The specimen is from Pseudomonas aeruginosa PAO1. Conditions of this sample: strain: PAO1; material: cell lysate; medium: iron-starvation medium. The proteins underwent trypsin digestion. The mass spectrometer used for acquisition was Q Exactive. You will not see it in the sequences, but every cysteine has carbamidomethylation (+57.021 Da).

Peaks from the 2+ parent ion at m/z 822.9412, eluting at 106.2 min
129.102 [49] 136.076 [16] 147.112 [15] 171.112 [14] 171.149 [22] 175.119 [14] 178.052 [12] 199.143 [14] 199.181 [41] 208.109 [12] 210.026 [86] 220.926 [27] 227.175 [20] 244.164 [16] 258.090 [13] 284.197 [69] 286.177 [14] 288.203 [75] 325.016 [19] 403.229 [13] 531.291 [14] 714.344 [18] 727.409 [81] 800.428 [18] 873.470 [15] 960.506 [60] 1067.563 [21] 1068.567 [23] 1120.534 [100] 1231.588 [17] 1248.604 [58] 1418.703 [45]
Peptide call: LLGLQCSNTAALDLR (confidence 0.99)
Modifications: only the fixed ones
Molecular formula: C69H121N21O23S
Bond coverage: 9 of 14
Species: Pseudomonas aeruginosa
Neutral mass: 1643.868 Da
Stretches of unproven order: N8-L12
Peak assignments:
171.112,internal LG
175.119,y1
199.181,a2
227.175,b2
284.197,b3
288.203,y2
403.229,y3
873.470,y8
960.506,y9
1120.534,y10
1231.588,y11-NH3
1248.604,y11
1418.703,y13